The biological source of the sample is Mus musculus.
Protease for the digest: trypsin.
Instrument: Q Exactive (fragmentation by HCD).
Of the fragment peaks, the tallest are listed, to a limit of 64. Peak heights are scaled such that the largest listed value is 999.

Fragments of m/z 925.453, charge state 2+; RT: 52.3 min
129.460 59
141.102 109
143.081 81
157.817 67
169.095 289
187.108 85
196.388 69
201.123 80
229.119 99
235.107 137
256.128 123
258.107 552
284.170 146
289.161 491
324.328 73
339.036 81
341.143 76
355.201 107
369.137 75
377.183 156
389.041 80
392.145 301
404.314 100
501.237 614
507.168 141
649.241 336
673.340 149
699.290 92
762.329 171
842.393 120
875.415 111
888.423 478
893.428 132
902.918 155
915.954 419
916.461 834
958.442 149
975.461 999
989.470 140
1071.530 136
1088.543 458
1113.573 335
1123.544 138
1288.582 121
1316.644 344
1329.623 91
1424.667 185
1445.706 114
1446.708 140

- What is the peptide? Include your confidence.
    AADFEDLLSSQGFNAHK: 0.90

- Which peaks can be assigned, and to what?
  b2 (143.08), LS internal (201.12), DL internal (229.12), b3 (258.11), y2 (284.17), DFE internal (392.15), DFED internal (507.17), b6 (649.24), y6 (673.34), b7 (762.33), b8 (875.42), y8 (888.42), y9-17 (958.44), y9 (975.46), y10-17 (1071.53), y10 (1088.54), y12 (1316.64), y13 (1445.71), y13 13C (1446.71)

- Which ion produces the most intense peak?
  m/z 975.461, ion y9, the last 9 residues (SSQGFNAHK), charge 1+.

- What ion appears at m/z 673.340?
  The peak at m/z 673.340 is y6: the last 6 residues (GFNAHK), charge 1+.